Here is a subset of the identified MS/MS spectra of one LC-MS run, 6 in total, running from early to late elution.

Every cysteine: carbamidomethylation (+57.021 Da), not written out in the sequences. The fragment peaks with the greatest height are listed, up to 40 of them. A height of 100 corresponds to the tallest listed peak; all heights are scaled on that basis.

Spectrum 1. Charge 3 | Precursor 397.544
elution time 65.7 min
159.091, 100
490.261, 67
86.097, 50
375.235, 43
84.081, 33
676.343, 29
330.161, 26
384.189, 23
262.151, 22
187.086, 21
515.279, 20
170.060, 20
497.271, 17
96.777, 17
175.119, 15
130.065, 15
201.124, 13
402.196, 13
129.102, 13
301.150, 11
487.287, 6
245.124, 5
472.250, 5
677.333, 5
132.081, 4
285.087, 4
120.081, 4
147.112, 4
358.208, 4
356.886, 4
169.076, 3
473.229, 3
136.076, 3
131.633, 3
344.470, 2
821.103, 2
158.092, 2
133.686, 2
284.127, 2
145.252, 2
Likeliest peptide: KGDTLWDLSR (confidence 0.99)
Calculated mass: 1189.6091 Da
Bond coverage: 7 of 9
Observed mass: 1189.610 Da
Fragment ions: [(175.119, "y1 +R"), (262.151, "y2 +S"), (375.235, "y3 +L"), (490.261, "y4 +D"), (676.343, "y5 +W"), (301.150, "b3 +KGD"), (402.196, "b4 +T"), (515.279, "b5 +L"), (158.092, "y1-NH3"), (245.124, "y2-NH3"), (358.208, "y3-NH3"), (472.250, "y4-H2O"), (330.161, "y5-NH3²⁺"), (284.127, "b3-NH3"), (384.189, "b4-H2O"), (497.271, "b5-H2O"), (487.287, "a5"), (201.124, "internal-LS"), (84.081, "immonium K-NH3"), (86.097, "immonium L/I"), (159.091, "immonium W")]

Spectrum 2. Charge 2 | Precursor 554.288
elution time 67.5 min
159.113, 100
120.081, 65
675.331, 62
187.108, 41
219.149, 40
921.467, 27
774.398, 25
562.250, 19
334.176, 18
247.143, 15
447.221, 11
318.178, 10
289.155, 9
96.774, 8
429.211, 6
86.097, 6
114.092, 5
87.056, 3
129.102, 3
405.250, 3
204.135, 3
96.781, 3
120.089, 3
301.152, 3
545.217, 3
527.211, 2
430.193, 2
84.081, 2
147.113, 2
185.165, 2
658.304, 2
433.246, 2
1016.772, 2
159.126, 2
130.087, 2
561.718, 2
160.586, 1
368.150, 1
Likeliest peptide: SVFVLDENGK (confidence 0.99)
Calculated mass: 1106.5608 Da
Bond coverage: 8 of 9
Observed mass: 1106.561 Da
Fragment ions: [(147.113, "y1 +K"), (204.135, "y2 +G"), (318.178, "y3 +N"), (447.221, "y4 +E"), (562.250, "y5 +D"), (675.331, "y6 +L"), (774.398, "y7 +V"), (921.467, "y8 +F"), (187.108, "b2 +SV"), (334.176, "b3 +F"), (433.246, "b4 +V"), (129.102, "y1-H2O"), (130.087, "y1-NH3"), (301.152, "y3-NH3"), (429.211, "y4-H2O"), (430.193, "y4-NH3"), (545.217, "y5-NH3"), (658.304, "y6-NH3"), (159.113, "a2"), (405.250, "a4"), (219.149, "internal-VF-CO"), (247.143, "internal-VF"), (84.081, "immonium K-NH3"), (86.097, "immonium L/I"), (87.056, "immonium N"), (120.081, "immonium F")]

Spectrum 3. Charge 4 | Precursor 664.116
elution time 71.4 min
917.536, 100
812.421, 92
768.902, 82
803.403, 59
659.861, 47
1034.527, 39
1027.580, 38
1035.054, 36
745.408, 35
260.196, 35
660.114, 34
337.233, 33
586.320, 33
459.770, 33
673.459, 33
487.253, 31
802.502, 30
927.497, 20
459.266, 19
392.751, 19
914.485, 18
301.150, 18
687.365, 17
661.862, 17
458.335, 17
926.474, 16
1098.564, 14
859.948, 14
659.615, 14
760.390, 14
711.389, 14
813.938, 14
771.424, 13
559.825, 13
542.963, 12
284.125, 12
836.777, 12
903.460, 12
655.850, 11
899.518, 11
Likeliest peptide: KGDSVVTIGGLHGTVDSIDESKVVIK (confidence 0.99)
Calculated mass: 2652.4334 Da
Bond coverage: 18 of 25
Observed mass: 2652.435 Da
Fragment ions: [(260.196, "y2 +IK"), (458.335, "y4 +VV"), (673.459, "y6 +SK"), (337.233, "y6²⁺"), (802.502, "y7 +E"), (917.536, "y8 +D"), (459.266, "y8²⁺"), (745.408, "y14²⁺"), (813.938, "y15²⁺ +H"), (542.963, "y15³⁺"), (927.497, "y18²⁺ +GGL"), (301.150, "b3 +KGD"), (487.253, "b5 +SV"), (586.320, "b6 +V"), (687.365, "b7 +T"), (914.485, "b10 +IGG"), (1027.580, "b11 +L"), (661.862, "b14²⁺ +HGT"), (711.389, "b15²⁺ +V"), (768.902, "b16²⁺ +D"), (812.421, "b17²⁺ +S"), (926.474, "b19²⁺ +ID"), (1034.527, "b21²⁺ +ES"), (1098.564, "b22²⁺ +K"), (392.751, "y7-H2O²⁺"), (899.518, "y8-H2O"), (284.125, "b3-NH3"), (760.390, "b16-NH3²⁺"), (803.403, "b17-H2O²⁺"), (859.948, "b18-H2O²⁺"), (659.615, "p-H2O⁴⁺"), (659.861, "p-NH3⁴⁺"), (660.114, "p-NH3⁴⁺ isotope")]

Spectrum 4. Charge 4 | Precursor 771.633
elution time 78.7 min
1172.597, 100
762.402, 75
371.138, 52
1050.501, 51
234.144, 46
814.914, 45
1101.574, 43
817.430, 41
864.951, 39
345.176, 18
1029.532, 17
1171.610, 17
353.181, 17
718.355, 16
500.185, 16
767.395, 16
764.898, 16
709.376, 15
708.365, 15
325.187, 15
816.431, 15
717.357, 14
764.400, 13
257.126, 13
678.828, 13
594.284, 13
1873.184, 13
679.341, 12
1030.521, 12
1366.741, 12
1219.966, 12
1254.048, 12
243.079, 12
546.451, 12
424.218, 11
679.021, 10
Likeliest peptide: (pyro)-QMQEELKKGDSVVTIGGLHGTVDSIDESK (confidence 0.90)
Calculated mass: 3082.5129 Da
Bond coverage: 11 of 28
Observed mass: 3082.503 Da
Fragment ions: [(234.144, "y2 +SK"), (1050.501, "y10"), (594.284, "y11²⁺ +H"), (679.341, "y13²⁺ +GL"), (764.400, "y15²⁺ +IG"), (814.914, "y16²⁺ +T"), (1171.610, "y23²⁺"), (243.079, "b2 +(pyro)-QM"), (371.138, "b3 +Q"), (500.185, "b4 +E"), (678.828, "b12²⁺"), (345.176, "y3-H2O"), (764.898, "y15²⁺ isotope")]
Probably co-isolated: QAGIAANVVAEINDR (2+), giving b3 257.126, y6 717.357, y7 816.431, y9 1029.532

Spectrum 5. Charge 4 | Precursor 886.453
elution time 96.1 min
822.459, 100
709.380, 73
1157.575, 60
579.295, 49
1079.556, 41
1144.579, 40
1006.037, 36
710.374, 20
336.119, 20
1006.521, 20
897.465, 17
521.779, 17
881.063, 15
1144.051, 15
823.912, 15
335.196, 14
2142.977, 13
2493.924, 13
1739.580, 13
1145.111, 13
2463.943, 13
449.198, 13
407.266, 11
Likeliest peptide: CVRPPVIYGDVEFIEPMTVKDTVYAQSLTSK (confidence 0.90)
Calculated mass: 3541.7837 Da
Bond coverage: 8 of 30
Observed mass: 3541.783 Da
Fragment ions: [(335.196, "y3 +TSK"), (897.465, "y8"), (1006.037, "y18²⁺"), (1079.556, "y19²⁺ +F"), (709.380, "b6"), (822.459, "b7 +I"), (521.779, "b9²⁺ +YG"), (1157.575, "b10 +D"), (579.295, "b10²⁺"), (336.119, "internal-YGD"), (407.266, "internal-PPVI")]

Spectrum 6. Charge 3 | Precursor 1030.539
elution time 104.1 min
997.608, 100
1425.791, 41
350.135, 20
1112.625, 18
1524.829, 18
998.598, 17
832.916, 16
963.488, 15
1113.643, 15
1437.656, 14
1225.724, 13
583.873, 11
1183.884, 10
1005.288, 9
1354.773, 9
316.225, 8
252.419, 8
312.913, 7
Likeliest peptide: YADVGSLKEPDFDKVAELDPDLIIISAR (confidence 0.90)
Calculated mass: 3088.5968 Da
Bond coverage: 8 of 27
Observed mass: 3088.595 Da
Fragment ions: [(997.608, "y9"), (1112.625, "y10 +D"), (1225.724, "y11 +L"), (1354.773, "y12 +E"), (1425.791, "y13 +A"), (350.135, "b3 +YAD"), (963.488, "b9"), (1437.656, "b13"), (832.916, "b15²⁺ +KV")]

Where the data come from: The study's record names Escherichia coli and Bacillus subtilis subsp. subtilis 6051-HGW. Experimental condition: strain: ATCC 6051; material: cells; medium: Bacillus minimal medium with glucose; treatment: glucose-2-13C labeling; dose: 0% 13C2 glucose (natural abundance). The enzyme used for digestion was trypsin. Data were collected with HCD fragmentation on Q Exactive Plus.